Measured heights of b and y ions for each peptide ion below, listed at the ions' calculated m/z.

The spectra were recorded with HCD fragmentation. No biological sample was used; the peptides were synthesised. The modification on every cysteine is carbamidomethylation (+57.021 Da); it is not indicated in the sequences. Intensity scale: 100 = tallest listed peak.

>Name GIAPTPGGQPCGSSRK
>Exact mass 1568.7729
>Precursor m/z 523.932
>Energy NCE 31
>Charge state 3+
(1231.585 1%) y12,(1130.537 7%) y11,(1033.484 2%) y10,(976.463 1%) y9
(919.441 2%) y8,(791.383 15%) y7,(700.341 10%) y14^2,(694.330 3%) y6
(664.822 16%) y13^2,(616.296 14%) y12^2,(565.772 100%) y11^2,(534.299 5%) y5
(517.246 8%) y10^2,(488.735 2%) y9^2,(477.278 1%) y4,(460.224 1%) y8^2
(396.195 9%) y7^2,(242.150 6%) b3,(171.113 30%) b2,(147.113 5%) y1

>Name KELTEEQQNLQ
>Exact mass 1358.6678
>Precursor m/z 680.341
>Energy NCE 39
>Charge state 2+
(1100.522 6%) b9,(986.479 7%) b8,(858.420 12%) b7,(730.362 16%) b6
(601.319 16%) b5,(550.765 1%) b9^2,(493.743 2%) b8^2,(472.277 8%) b4
(429.714 3%) b7^2,(374.203 2%) y3,(371.229 19%) b3,(365.685 2%) b6^2
(301.163 1%) b5^2,(260.160 21%) y2,(258.145 11%) b2,(147.076 100%) y1

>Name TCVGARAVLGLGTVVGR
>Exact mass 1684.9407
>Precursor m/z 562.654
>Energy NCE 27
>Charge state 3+
(1155.630 2%) b12,(1098.609 4%) b11,(985.525 21%) b10,(928.503 7%) b9
(871.536 11%) y9,(815.419 14%) b8,(792.954 9%) y16^2,(758.452 28%) y8
(727.911 1%) b15^2,(716.351 5%) b7,(712.938 100%) y15^2,(701.430 7%) y7
(678.377 1%) b14^2,(663.404 66%) y14^2,(634.893 4%) y13^2,(628.843 2%) b13^2
(599.375 1%) y12^2,(588.346 59%) y6,(578.319 4%) b12^2,(549.808 6%) b11^2
(531.325 15%) y5,(493.266 9%) b10^2,(464.755 7%) b9^2,(436.272 2%) y9^2
(430.277 10%) y4,(408.213 12%) b8^2,(361.154 5%) b3,(358.679 7%) b7^2
(351.219 1%) y7^2,(331.209 12%) y3,(323.160 1%) b6^2,(266.166 1%) y5^2
(262.086 35%) b2,(232.140 4%) y2,(175.119 2%) y1

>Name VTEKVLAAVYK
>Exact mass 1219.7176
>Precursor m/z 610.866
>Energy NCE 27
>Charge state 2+
(1121.656 8%) y10,(1074.619 12%) b10,(1020.609 41%) y9,(911.556 43%) b9
(891.566 37%) y8,(812.488 29%) b8,(763.471 79%) y7,(741.451 11%) b7
(670.413 13%) b6,(664.403 64%) y6,(561.332 100%) y10^2,(557.329 32%) b5
(551.319 25%) y5,(510.808 37%) y9^2,(480.282 13%) y4,(458.261 16%) b4
(456.282 3%) b9^2,(446.287 22%) y8^2,(409.245 10%) y3,(406.747 3%) b8^2
(330.166 5%) b3,(310.176 63%) y2,(201.123 22%) b2,(147.113 29%) y1

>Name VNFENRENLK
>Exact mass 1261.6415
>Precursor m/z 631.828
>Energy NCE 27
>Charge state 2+
(1163.580 8%) y9,(1116.543 33%) b9,(1049.537 37%) y8,(1003.459 24%) b8
(902.469 20%) y7,(889.416 10%) b7,(773.426 20%) y6,(760.374 4%) b6
(659.383 5%) y5,(604.273 1%) b5,(582.294 100%) y9^2,(558.775 8%) b9^2
(525.272 55%) y8^2,(503.282 4%) y4,(502.233 16%) b8^2,(490.230 5%) b4
(451.738 2%) y7^2,(445.212 3%) b7^2,(387.217 3%) y6^2,(374.240 13%) y3
(361.187 12%) b3,(260.197 18%) y2,(214.119 61%) b2,(147.113 40%) y1

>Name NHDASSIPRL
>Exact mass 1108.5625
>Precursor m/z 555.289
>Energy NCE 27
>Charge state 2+
(858.468 100%) y8,(743.441 48%) y7,(725.321 5%) b7,(672.404 29%) y6
(612.237 2%) b6,(585.372 15%) y5,(525.205 5%) b5,(498.340 5%) y4
(498.267 50%) y9^2,(489.741 6%) b9^2,(438.173 12%) b4,(385.256 21%) y3
(367.136 24%) b3,(288.203 1%) y2,(252.109 79%) b2,(132.102 3%) y1

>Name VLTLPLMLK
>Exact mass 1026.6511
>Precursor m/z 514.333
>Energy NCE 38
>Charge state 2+
(928.590 6%) y8,(815.506 31%) y7,(714.458 14%) y6,(601.374 100%) y5
(504.321 12%) y4,(391.237 31%) y3,(314.207 8%) b3,(301.191 6%) y5^2
(260.197 19%) y2,(213.160 31%) b2,(147.113 19%) y1

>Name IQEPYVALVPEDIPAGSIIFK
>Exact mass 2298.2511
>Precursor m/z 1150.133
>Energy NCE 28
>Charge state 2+
(1929.073 2%) y18,(1668.957 2%) y16,(1569.889 14%) y15,(1498.852 10%) y14
(1385.767 18%) y13,(1286.699 100%) y12,(1060.604 2%) y10,(1029.562 2%) y19^2
(1013.567 19%) b9,(965.040 2%) y18^2,(945.577 5%) y9,(916.514 1%) y17^2
(914.498 14%) b8,(832.493 16%) y8,(801.414 12%) b7,(730.377 12%) b6
(664.403 2%) y6,(631.309 3%) b5,(407.265 1%) y3,(371.193 6%) b3
(294.181 2%) y2,(242.150 5%) b2